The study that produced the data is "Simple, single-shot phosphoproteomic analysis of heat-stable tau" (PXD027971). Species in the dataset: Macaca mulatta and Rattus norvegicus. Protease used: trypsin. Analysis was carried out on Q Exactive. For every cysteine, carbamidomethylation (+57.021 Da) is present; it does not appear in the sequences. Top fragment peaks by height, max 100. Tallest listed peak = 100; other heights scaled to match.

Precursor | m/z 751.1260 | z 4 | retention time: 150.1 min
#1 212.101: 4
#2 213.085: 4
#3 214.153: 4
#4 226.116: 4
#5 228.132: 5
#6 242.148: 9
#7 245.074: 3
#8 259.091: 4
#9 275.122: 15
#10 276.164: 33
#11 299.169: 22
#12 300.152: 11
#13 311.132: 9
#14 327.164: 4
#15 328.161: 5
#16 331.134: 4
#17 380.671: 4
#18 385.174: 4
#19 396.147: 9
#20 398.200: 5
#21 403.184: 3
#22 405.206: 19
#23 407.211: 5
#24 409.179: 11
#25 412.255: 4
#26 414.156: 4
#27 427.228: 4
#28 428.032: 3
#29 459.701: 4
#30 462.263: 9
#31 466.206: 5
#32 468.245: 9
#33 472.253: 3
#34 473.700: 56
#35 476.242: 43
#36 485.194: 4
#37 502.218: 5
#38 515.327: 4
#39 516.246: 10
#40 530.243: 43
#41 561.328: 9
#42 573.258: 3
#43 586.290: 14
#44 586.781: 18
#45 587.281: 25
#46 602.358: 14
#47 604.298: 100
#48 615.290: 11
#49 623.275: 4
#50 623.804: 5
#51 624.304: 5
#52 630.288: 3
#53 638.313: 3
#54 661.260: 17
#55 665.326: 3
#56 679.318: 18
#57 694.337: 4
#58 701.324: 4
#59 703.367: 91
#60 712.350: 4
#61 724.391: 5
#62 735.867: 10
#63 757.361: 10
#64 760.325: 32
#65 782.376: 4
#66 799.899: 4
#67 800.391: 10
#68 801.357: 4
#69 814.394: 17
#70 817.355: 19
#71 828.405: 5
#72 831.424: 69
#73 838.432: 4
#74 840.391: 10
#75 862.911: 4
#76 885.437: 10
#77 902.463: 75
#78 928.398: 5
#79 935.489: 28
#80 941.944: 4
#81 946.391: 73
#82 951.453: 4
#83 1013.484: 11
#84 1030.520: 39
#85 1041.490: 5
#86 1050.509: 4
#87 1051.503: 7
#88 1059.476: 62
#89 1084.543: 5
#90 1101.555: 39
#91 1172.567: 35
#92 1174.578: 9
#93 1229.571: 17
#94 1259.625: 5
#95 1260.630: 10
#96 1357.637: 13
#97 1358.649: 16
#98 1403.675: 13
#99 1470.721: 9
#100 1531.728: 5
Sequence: HHQEEVGELLGQIQGSSAAQAQVQAETR
Reliability: 99%
Modified residues: none; Formula: C124H201N41O46; Error: +3.3 ppm; Intensity explained: 82%; Precursor neutral mass: 3000.475 Da; Order taken from the database: S17-A18, T27-R28
Fragment ions: 604.298 is y5, 703.367 is y6, 902.463 is y8, 946.391 is b8, 831.424 is y7, 1059.476 is b9, 473.700 is b8 2+, 476.242 is y4, 530.243 is b9 2+, 1101.555 is y10, 1030.520 is y9, 1172.567 is b10, 276.164 is y2, 760.325 is b6, 587.281 is y5-NH3, 299.169 is internal LGQ, 817.355 is b7, 405.206 is y3, 679.318 is b12 2+, 586.781 is b10 2+, 661.260 is b5, 814.394 is y7-NH3, 1229.571 is b11, 1358.649 is b12 iso1, 275.122 is b2, 586.290 is y5-H2O, 1357.637 is b12, 1403.675 is y14, 615.290 is b11 2+, 1013.484 is y9-NH3, 409.179 is b7 2+, 300.152 is internal GEL, 757.361 is y15-H2O 2+, 885.437 is y8-NH3, 735.867 is b13 2+, 1470.721 is b13, 242.148 is internal QI, 1259.625 is y12, 407.211 is y7-H2O 2+, 228.132 is internal QV, 328.161 is internal QAQ, 1531.728 is y15, 828.405 is b15 2+, 1041.490 is b20-H2O 2+, 1084.543 is y10-NH3, 385.174 is b3-H2O, 1050.509 is b20 2+, 427.228 is internal GQIQ, 799.899 is b14 2+, 380.671 is b6 2+, 214.153 is internal QI-CO, 941.944 is b18-H2O 2+, 259.091 is internal EE, 412.255 is internal LLGQ, 862.911 is b16-H2O 2+, 331.134 is b5 2+, 665.326 is y13-NH3 2+, 403.184 is b3